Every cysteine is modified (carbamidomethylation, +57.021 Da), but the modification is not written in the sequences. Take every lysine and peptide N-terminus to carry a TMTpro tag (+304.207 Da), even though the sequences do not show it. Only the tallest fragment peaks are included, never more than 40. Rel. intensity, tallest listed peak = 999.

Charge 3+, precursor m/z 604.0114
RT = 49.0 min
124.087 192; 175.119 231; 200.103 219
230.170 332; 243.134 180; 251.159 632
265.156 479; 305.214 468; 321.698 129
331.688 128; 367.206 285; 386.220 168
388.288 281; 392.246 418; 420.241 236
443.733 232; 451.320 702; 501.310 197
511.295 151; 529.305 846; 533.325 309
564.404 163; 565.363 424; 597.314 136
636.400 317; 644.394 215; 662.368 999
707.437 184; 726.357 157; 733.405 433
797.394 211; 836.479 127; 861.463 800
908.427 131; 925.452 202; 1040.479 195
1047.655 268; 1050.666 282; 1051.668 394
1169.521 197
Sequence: DLEAQIEAANK
Confidence: 99%
Calculated monoisotopic mass: 1809.0129 Da
Error: -0.3 ppm
Explained intensity: 43%
Bond coverage: 10 of 10
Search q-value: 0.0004
From protein: Myosin-10 (Myh10, Q9JLT0)
Residues: 1628-1638
Measured neutral mass: 1809.012 Da
Order taken from the database: none
Fragment matches:
m/z 451.320: y1
m/z 565.363: y2
m/z 636.400: y3
m/z 707.437: y4
m/z 836.479: y5
m/z 420.241: b1
m/z 533.325: b2
m/z 662.368: b3
m/z 733.405: b4
m/z 861.463: b5
m/z 392.246: a1
m/z 305.214: intact tag

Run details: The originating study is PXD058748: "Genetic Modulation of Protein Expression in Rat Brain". The biological material was derived from Rattus norvegicus. The sample: material: whole brain. Proteins were digested with trypsin. Instrument: Orbitrap Fusion, HCD.